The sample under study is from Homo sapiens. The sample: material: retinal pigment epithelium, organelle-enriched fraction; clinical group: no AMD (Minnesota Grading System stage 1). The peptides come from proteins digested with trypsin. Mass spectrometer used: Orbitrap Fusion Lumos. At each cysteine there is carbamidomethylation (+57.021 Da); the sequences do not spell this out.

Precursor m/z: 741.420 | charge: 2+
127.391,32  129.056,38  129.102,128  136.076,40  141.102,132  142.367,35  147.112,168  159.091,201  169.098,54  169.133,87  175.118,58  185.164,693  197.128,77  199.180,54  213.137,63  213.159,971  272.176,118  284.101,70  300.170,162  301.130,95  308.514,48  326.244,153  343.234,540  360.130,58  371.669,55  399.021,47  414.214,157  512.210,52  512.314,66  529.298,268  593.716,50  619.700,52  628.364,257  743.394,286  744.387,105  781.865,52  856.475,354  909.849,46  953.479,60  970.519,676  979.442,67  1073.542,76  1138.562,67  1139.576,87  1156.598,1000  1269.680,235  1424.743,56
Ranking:
* VLIWNLDVGEPVK 0.99
Mods: none
Molecular formula: C70H112N16O19
Cleavages seen: 9 of 12
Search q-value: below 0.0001
Protein's organism: Homo sapiens
Order taken from the database: V1-L2, G9-E10, P11-V12
Marked peaks: 129.102 = y1-H2O, 147.112 = y1, 159.091 = immonium W, 169.133 = internal PV-CO, 185.164 = a2, 197.128 = internal PV, 213.159 = b2, 272.176 = internal IW-CO, 300.170 = internal IW, 301.130 = internal WN, 326.244 = b3, 343.234 = y3, 414.214 = internal IWN, 529.298 = y5, 628.364 = y6, 743.394 = y7, 856.475 = y8, 970.519 = y9, 1139.576 = y10-NH3, 1156.598 = y10, 1269.680 = y11